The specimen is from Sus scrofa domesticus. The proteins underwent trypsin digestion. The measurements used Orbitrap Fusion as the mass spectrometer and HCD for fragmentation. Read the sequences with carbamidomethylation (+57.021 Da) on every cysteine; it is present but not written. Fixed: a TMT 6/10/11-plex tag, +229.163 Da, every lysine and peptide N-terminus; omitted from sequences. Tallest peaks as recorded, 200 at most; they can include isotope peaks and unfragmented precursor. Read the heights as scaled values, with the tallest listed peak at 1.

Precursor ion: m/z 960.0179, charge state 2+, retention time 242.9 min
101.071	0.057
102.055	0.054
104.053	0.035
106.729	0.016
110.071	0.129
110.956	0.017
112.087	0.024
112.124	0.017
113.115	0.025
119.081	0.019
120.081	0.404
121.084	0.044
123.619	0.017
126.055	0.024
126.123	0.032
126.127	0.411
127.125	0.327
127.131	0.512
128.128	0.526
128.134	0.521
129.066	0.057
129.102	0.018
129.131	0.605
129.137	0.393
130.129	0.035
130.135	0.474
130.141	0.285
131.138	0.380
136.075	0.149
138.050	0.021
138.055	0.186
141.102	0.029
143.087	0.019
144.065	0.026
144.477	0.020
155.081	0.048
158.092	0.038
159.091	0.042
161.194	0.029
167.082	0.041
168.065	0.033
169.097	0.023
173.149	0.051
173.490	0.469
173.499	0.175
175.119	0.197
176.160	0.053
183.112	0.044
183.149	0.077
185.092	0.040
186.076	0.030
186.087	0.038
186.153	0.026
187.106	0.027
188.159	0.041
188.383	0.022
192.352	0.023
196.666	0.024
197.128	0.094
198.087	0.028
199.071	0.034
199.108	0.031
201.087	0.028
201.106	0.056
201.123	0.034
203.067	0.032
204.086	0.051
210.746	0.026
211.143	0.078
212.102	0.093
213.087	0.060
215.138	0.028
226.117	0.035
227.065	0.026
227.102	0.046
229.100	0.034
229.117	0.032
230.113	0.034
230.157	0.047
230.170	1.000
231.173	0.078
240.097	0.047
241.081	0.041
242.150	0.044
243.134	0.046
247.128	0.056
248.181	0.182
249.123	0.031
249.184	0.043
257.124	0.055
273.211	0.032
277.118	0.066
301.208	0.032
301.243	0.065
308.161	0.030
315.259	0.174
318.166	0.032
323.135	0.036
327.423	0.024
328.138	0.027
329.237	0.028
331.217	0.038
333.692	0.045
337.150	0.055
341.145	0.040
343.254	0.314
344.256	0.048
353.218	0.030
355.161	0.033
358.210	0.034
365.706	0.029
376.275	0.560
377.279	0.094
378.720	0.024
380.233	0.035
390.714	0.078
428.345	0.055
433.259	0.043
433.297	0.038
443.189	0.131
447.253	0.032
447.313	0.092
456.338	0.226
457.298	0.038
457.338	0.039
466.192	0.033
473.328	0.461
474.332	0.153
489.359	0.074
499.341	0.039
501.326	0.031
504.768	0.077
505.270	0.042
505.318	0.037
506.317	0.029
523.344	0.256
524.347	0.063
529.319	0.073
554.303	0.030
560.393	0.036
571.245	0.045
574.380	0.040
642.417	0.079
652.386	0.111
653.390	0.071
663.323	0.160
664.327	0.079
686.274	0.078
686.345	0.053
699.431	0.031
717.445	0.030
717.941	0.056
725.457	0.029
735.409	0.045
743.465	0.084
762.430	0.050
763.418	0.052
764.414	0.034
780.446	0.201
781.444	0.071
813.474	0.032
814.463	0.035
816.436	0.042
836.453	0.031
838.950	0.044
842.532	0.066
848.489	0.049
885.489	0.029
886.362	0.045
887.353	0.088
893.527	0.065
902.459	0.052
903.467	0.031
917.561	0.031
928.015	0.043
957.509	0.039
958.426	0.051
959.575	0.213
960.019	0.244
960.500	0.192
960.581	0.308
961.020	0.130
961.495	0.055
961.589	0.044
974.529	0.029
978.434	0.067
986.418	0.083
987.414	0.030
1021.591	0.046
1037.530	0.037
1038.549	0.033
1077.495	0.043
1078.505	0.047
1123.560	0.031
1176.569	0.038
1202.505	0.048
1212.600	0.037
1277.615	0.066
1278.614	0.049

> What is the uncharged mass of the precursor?
With 1.00728 as the proton mass, (m/z − 1.00728) × 2 = 1918.021 Da.

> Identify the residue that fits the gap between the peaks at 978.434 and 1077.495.
The step is 99.061; valine (V) has residue mass 99.068 and matches it.

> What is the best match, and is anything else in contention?
LLWTVVAEDIQSCR - 99%

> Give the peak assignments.
- immonium Q, 101.071
- immonium E, 102.055
- immonium R-NH3, 112.087
- tag reporter, 126.123
- tag reporter, 126.127
- tag reporter, 127.125
- tag reporter, 127.131
- tag reporter, 128.128
- tag reporter, 128.134
- tag reporter, 129.131
- tag reporter, 129.137
- tag reporter, 130.129
- tag reporter, 130.135
- tag reporter, 130.141
- tag reporter, 131.138
- y1-NH3, 158.092
- immonium W, 159.091
- y1, 175.119
- tag ion, 230.170
- tag ion isotope, 231.173
- a1, 315.259
- b1, 343.254
- b1 isotope, 344.256
- a2, 428.345
- b2, 456.338
- b2 isotope, 457.338
- b3, 642.417
- y5, 663.323
- y5 isotope, 664.327
- b4-H2O, 725.457
- b4, 743.465
- b5, 842.532
- prec++, 960.019
- y8, 978.434
- y9, 1077.495
- y9 isotope, 1078.505
- y10, 1176.569
- y11, 1277.615
- y11 isotope, 1278.614

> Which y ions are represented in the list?
y1, y5, y8, y9, y10 and y11.